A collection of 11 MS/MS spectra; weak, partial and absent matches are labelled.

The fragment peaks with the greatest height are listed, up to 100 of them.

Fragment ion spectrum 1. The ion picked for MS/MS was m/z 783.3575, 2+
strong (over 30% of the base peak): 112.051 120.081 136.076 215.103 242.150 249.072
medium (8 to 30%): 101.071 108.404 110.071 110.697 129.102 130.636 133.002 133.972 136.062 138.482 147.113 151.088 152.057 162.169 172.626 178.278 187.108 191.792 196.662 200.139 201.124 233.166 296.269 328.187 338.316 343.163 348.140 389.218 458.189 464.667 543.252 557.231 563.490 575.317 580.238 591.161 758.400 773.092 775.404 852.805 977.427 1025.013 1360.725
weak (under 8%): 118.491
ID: SVNNQAESFLQVDD
Confidence: 90%
Close rivals: none found
Calculated mass: 1564.7005 Da | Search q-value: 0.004 | Peptide ends: one end was not made by the enzyme
Matched peaks:
y2	249.072
F immonium	120.081
y4-H2O	458.189
y3	348.140
b5	543.252
b2	187.108
int. FLQ	389.218
b9	977.427
int. QVD	343.163
Q immonium	101.071

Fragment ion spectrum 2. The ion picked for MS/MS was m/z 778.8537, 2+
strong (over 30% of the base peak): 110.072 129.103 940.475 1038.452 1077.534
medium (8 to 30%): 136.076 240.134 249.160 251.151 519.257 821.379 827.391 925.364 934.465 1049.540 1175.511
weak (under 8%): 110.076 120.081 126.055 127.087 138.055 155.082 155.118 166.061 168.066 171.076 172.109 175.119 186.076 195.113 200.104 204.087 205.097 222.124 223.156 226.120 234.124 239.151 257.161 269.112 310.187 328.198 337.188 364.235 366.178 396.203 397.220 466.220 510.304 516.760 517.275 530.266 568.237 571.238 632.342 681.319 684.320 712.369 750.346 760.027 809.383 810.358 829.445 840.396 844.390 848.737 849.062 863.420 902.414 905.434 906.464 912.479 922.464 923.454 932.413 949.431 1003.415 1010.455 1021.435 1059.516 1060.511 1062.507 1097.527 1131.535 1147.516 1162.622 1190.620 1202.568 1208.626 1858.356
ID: KQAS[Phospho]LSDDIHLYS
Confidence: 99%
Close rivals: none found
Calculated mass: 1555.6920 Da | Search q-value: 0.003 | Peptide ends: one end was not made by the enzyme
Matched peaks:
H immonium	110.072
b9-H3PO4	940.475
b10-H3PO4	1077.534
b9	1038.452
int. IH	251.151
b10	1175.511
b8-H3PO4	827.391
b8	925.364
Y immonium	136.076
b2-NH3	240.134
y4	519.257
b2-H2O	239.151
int. IH-CO	223.156
b11-H3PO4	1190.620
a10	1147.516
int. IHL	364.235
b2	257.161
y8	949.431
y11-H3PO4	1202.568
a9	1010.455
b5-H3PO4	510.304
b3	328.198
b4-H3PO4	397.220
int. DIH	366.178
y10-H3PO4	1131.535
b7-H3PO4	712.369
y2	269.112
y7-H2O	844.390
int. QA	200.104
y9	1062.507
b3-H2O	310.187
y5	632.342
int. QA-CO	172.109

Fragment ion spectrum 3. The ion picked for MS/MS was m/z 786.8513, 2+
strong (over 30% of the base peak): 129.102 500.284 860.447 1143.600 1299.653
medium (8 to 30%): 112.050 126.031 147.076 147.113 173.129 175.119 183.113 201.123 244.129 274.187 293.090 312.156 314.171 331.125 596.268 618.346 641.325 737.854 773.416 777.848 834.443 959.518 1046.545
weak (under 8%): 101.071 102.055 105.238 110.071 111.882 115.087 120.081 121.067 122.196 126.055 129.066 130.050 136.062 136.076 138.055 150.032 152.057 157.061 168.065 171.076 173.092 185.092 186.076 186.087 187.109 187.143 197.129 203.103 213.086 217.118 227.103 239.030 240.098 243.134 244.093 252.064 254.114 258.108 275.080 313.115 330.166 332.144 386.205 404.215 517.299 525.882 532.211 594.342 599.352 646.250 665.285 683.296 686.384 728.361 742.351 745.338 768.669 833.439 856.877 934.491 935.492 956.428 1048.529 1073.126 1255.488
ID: SSSS[Phospho]PSVSSSVPEVR selected as M+1
Confidence: 65%
Close rivals: SSS[Phospho]SPSVSSSVPEVR selected as M+1 (10%); SS[Phospho]SSPSVSSSVPEVR selected as M+1 (10%); S[Phospho]SSSPSVSSSVPEVR selected as M+1 (10%)
The doubt is over which residue is modified.
Matched peaks for the first candidate:
y8	860.447
y11	1143.600
y4	500.284
y10	1046.545
y9	959.518
b4-H3PO4	331.125
a2	147.076
y1	175.119
y2	274.187
y7	773.416
int. PE	227.103
y5	599.352
int. VP	197.129
y6	686.384
y3-NH3	386.205
E immonium	102.055
b2-H2O	157.061
int. PS	185.092
b3-H2O	244.093
int. SV	187.109

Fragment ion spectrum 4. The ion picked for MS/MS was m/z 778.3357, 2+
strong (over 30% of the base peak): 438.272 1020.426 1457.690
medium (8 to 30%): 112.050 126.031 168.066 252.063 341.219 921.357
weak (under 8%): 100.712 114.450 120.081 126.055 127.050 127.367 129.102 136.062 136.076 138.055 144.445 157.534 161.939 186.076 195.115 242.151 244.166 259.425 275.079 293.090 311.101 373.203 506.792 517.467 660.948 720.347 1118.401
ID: S[Phospho]MSYHDFAVPPPK
Confidence: 75%
Close rivals: SMS[Phospho]YHDFAVPPPK (15%)
The doubt is over which residue is modified.
Matched peaks for the first candidate:
y4	438.272
b9-H3PO4	1020.426
y3	341.219
b8-H3PO4	921.357
y2	244.166
b9	1118.401
Y immonium	136.076
y1-H2O	129.102
int. PP	195.115
F immonium	120.081

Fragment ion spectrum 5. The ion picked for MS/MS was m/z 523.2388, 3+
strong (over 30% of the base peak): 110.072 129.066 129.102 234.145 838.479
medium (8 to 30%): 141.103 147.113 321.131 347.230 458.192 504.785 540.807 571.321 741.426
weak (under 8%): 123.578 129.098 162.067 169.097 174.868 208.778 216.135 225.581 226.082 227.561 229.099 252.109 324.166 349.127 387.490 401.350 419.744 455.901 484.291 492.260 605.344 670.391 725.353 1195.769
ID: S[Phospho]SSNHHPAVSHLSK
Confidence: 35%
Close rivals: SS[Phospho]SNHHPAVSHLSK (35%); SSS[Phospho]NHHPAVSHLSK (30%)
The doubt is over which residue is modified.
Matched peaks for the first candidate:
H immonium	110.072
y1-H2O	129.102
y2	234.145
y8	838.479
y1	147.113
y7	741.426
int. PA-CO	141.103
y3	347.230
y5	571.321
y8(2+)	419.744
int. PA	169.097
int. VSH	324.166
int. PAVSHL	605.344
int. PAVSH	492.260
y2-H2O	216.135
y6	670.391
y4	484.291
int. NH	252.109

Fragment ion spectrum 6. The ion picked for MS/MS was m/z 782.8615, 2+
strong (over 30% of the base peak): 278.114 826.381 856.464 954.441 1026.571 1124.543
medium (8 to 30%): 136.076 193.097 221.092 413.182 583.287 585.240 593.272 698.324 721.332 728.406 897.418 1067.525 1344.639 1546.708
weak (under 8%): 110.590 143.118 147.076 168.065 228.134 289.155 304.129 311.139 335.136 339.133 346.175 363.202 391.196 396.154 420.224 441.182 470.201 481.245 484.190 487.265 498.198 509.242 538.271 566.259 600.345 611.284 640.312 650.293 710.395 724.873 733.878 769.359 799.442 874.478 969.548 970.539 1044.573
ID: GYGYGLGAGALTRT[Phospho]Q
Confidence: 90%
Close rivals: GYGYGLGAGALT[Phospho]RTQ (10%)
The doubt is over which residue is modified.
Calculated mass: 1563.7083 Da | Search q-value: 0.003 | Peptide ends: one end was not made by the enzyme
Matched peaks for the first candidate:
y9	954.441
y11	1124.543
y7	826.381
y9-H3PO4	856.464
b3	278.114
y11-H3PO4	1026.571
y8	897.418
y7-H3PO4	728.406
b6-H2O	593.272
a6	583.287
y10	1067.525
a2	193.097
Y immonium	136.076
y4	585.240
y5	698.324
b8-H2O	721.332
b2	221.092
y13	1344.639
y3	484.190
y8-H3PO4	799.442
a5	470.201
y6	769.359
y5-H3PO4	600.345
y10-H3PO4	969.548
b7-H2O	650.293
b5	498.198
prec-H3PO4(2+)	733.878
y4-H3PO4	487.265
b6	611.284
y1	147.076
int. YGYG	441.182
int. GLG	228.134
y10-H3PO4+i	970.539
int. GYGL	391.196

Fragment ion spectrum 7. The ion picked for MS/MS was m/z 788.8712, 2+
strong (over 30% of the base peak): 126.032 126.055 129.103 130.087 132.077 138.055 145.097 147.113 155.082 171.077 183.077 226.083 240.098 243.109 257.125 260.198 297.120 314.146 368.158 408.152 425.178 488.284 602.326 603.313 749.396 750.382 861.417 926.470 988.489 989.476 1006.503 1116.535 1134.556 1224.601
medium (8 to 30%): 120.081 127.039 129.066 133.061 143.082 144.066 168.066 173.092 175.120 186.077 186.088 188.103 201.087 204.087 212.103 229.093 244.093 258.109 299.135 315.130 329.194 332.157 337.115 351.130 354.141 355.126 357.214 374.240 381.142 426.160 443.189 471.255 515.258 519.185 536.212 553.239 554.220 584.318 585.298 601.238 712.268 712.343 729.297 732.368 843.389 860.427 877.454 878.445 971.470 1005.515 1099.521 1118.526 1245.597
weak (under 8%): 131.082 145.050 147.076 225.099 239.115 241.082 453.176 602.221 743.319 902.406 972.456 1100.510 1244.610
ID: EANQQQQ[Deamidated]FNNNIK
Confidence: 30%
Close rivals: EANQQQ[Deamidated]QFNNNIK (25%); EANQQ[Deamidated]QQFNNNIK (25%); EANQQQQFN[Deamidated]NNIK (15%)
The doubt is over which residue is modified.
Matched peaks for the first candidate:
b3-H2O	297.120
b2-H2O	183.077
y1	147.113
y6	749.396
y4	488.284
y8-NH3	989.476
y1-H2O	129.103
int. ANQ	314.146
y9	1134.556
y5	602.326
y2	260.198
y7-NH3	861.417
b4-H2O	425.178
y1-NH3	130.087
y8	1006.503
b3	315.130
y3	374.240
y7	878.445
a2	173.092
b2	201.087
b4-NH3	426.160
y4-NH3	471.255
y5-NH3	585.298
b5-NH3	554.220
b4	443.189
F immonium	120.081
y6-NH3	732.368
b5-H2O	553.239
y3-NH3	357.214
y10-NH3	1245.597

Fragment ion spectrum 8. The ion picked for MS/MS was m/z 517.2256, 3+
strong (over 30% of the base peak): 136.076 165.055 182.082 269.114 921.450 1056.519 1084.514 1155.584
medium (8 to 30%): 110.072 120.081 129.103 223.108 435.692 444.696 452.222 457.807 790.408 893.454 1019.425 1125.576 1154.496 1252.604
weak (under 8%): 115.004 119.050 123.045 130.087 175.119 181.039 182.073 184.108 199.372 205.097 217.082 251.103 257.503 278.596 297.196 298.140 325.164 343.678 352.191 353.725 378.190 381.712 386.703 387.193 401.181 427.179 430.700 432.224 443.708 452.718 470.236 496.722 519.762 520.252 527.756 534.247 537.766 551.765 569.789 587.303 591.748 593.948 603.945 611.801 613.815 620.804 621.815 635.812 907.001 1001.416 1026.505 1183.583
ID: RS[Phospho]SRPHSMYVSY
Confidence: 55%
Close rivals: RSS[Phospho]RPHSMYVSY (45%)
The doubt is over which residue is modified.
Matched peaks for the first candidate:
y1	182.082
Y immonium	136.076
b9-H3PO4	1084.514
b8-H3PO4	921.450
y2	269.114
b8	1019.425
H immonium	110.072
b7-H3PO4	790.408
b7-H2O(2+)	435.692
b7(2+)	444.696
b8-H2O	1001.416
b10-H3PO4	1183.583
b9(2+)	591.748
b6(2+)	401.181
b6-H3PO4(2+)	352.191
b11-H3PO4(2+)	635.812
y2-H2O	251.103

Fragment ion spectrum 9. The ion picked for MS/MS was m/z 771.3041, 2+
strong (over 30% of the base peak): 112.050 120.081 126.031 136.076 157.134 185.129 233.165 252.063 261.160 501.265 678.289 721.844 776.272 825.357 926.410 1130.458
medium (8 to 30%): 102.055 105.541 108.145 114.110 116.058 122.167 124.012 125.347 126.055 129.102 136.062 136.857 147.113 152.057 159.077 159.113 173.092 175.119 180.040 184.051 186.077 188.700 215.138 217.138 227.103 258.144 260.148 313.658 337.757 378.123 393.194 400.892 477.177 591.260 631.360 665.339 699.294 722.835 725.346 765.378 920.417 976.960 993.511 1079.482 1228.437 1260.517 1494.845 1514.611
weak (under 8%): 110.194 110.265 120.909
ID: ALEGM[Oxidation]TFSES[Phospho]MSR
Confidence: 80%
Close rivals: ALEGM[Oxidation]TFS[Phospho]ESMSR (10%); ALEGM[Oxidation]TFSESMS[Phospho]R (10%)
The doubt is over which residue is modified.
Matched peaks for the first candidate:
a2	157.134
b2	185.129
y10-H3PO4	1130.458
y6	776.272
y7-H3PO4	825.357
y6-H3PO4	678.289
F immonium	120.081
y8-H3PO4	926.410
y10	1228.437
y3	393.194
y5-H3PO4	591.260
y1	175.119
E immonium	102.055

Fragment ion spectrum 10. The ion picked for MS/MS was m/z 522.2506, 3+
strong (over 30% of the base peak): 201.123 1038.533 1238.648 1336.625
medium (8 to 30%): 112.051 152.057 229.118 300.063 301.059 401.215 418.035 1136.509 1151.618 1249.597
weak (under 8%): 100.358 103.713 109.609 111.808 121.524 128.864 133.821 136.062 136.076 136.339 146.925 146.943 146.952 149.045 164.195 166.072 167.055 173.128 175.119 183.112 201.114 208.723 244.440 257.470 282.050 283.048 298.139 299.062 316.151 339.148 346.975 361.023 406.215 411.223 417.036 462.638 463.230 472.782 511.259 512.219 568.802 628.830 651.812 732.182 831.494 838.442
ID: DLSILDRSPS[Phospho]PER
Confidence: 60%
Close rivals: DLSILDRS[Phospho]PSPER (40%)
The doubt is over which residue is modified.
Matched peaks for the first candidate:
y11-H3PO4	1238.648
a2	201.123
y11	1336.625
y9-H3PO4	1038.533
y9	1136.509
y10-H3PO4	1151.618
b2	229.118
y10	1249.597
y3	401.215
y8-H3PO4(2+)	463.230
b3-H2O	298.139
y1	175.119
y8(2+)	512.219
b3	316.151
b4-H2O	411.223
y3(2+)	201.114

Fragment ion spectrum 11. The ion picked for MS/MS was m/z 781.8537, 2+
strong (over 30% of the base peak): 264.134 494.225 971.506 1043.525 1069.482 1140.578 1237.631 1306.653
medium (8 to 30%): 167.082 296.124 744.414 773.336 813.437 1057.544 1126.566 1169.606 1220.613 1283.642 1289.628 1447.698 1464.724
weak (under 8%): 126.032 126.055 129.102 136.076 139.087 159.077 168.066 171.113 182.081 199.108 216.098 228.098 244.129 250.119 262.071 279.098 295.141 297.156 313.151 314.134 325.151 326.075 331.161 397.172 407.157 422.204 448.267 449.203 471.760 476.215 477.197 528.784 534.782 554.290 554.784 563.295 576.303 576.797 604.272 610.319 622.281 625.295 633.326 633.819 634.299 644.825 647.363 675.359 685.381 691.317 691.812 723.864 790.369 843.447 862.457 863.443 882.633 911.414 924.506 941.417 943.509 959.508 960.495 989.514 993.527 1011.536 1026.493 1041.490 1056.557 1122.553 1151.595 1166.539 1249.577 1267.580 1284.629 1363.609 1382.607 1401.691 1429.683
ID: SAS[Phospho]PPPRPAQPTNY
Confidence: 98%
Close rivals: none found
Calculated mass: 1561.6926 Da | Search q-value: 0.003 | Peptide ends: one end was not made by the enzyme
Matched peaks:
y11	1237.631
b10	1069.482
y4	494.225
y10	1140.578
y9	1043.525
b10-H3PO4	971.506
y12-H3PO4	1306.653
y2	296.124
b12-H3PO4	1169.606
b13-H3PO4	1283.642
y11-NH3	1220.613
b7	773.336
y2-NH3	279.098
int. PTN	313.151
b4-H3PO4	325.151
Y immonium	136.076
b9	941.417
y7	790.369
b3	326.075
b12-H2O	1249.577
b9-H3PO4	843.447
y4-NH3	477.197
b12	1267.580
b2	159.077
b13(2+)+i	691.812
int. PTN-H2O	295.141
b3-H3PO4	228.098
int. PT	199.108
y5	622.281
y9-NH3	1026.493
y4-H2O	476.215
b11	1166.539
b7-H3PO4	675.359
y11-H2O(2+)	610.319
int. PPPR	448.267
y1	182.081
int. PAQ	297.156
b13(2+)	691.317
int. TN	216.098
y3	397.172
b13-H2O	1363.609
int. PT-CO	171.113
b5-H3PO4	422.204
b12(2+)	634.299
a10	1041.490
int. PPRPAQ	647.363
b13-H3PO4+i	1284.629
b12-H2O(2+)	625.295
y5-H2O	604.272
b11-H3PO4(2+)	534.782

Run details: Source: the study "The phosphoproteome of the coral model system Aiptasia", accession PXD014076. The material is from Exaiptasia diaphana. Sample details: material: whole anemones; extract: TiO2 phosphopeptide enrichment after high pH fractionation. Cleavage enzyme: trypsin. The peak lists were processed by MaxQuant, which moves fragments of known charge to their 1+ m/z.